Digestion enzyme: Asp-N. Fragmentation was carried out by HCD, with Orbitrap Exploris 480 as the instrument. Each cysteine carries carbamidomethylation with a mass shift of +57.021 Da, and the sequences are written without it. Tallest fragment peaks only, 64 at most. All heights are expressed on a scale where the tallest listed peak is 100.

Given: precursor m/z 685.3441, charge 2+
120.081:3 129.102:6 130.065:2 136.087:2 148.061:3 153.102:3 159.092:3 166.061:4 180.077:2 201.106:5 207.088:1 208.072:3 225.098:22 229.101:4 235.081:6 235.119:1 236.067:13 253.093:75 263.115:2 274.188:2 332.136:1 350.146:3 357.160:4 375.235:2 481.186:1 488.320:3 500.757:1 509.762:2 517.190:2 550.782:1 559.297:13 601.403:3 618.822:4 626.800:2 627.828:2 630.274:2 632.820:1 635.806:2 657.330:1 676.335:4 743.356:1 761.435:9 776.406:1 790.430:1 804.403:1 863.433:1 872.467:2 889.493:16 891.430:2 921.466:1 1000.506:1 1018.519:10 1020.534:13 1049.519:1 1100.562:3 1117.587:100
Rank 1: DHPMQCILTRV
Probability: 0.90
Runners-up: n/a
Formula: C57H96N18O17S2; Error: +6.9 ppm; Matched intensity: 80%; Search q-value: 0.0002; Precursor neutral mass: 1368.674 Da; Order not fixed by the main ion series: none
Explained peaks: 201.106 (int PM-CO); 225.098 (a2); 229.101 (int PM); 235.081 (b2-H2O); 235.119 (int HP); 253.093 (b2); 274.188 (y2); 332.136 (b3-H2O); 350.146 (b3); 357.160 (int PMQ); 375.235 (y3); 481.186 (b4); 488.320 (y4); 517.190 (int PMQC); 550.782 (y9-NH3++); 559.297 (y9++); 601.403 (y5); 618.822 (y10-H2O++); 626.800 (b10++); 627.828 (y10++); 630.274 (int PMQCI); 676.335 (precursor-H2O++); 743.356 (int PMQCIL); 761.435 (y6); 872.467 (y7-NH3); 889.493 (y7); 1020.534 (y8); 1100.562 (y9-NH3); 1117.587 (y9)